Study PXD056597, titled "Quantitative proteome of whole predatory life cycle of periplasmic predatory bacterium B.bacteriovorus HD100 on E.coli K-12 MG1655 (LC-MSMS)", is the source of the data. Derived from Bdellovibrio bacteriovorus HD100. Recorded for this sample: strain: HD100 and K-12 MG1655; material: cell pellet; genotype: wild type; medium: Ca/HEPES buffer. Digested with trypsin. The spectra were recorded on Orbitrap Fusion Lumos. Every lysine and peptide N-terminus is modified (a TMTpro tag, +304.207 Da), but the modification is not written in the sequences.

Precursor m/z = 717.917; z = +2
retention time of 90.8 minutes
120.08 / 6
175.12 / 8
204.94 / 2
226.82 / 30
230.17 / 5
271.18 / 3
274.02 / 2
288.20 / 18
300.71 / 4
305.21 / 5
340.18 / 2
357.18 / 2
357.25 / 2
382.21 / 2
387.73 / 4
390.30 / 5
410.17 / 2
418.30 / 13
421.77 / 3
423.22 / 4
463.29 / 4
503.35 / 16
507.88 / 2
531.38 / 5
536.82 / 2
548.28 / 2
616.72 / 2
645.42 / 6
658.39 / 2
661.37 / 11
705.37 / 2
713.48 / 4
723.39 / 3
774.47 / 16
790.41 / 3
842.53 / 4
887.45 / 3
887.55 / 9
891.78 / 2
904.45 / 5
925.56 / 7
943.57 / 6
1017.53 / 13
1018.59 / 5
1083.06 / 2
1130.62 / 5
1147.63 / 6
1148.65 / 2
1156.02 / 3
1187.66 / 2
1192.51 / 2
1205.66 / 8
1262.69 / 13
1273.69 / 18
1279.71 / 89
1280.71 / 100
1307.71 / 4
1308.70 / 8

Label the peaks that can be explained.
175.12 (y1 +R), 288.20 (y2 +L), 548.28 (y4 +ME), 661.37 (y5 +L), 790.41 (y6 +E), 904.45 (y7 +N), 1017.53 (y8 +L), 418.30 (b1 +L), 531.38 (b2 +L), 645.42 (b3 +N), 774.47 (b4 +E), 887.55 (b5 +L), 1018.59 (b6 +M), 1147.63 (b7 +E), 271.18 (y2-NH3), 390.30 (a1), 357.18 (int(LNE)), 305.21 (intact tag)

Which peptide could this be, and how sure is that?
  LLNELMELR (prob. 0.99)

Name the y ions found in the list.
y1, y2, y4, y5, y6, y7 and y8.

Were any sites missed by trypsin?
Missed cleavages: none.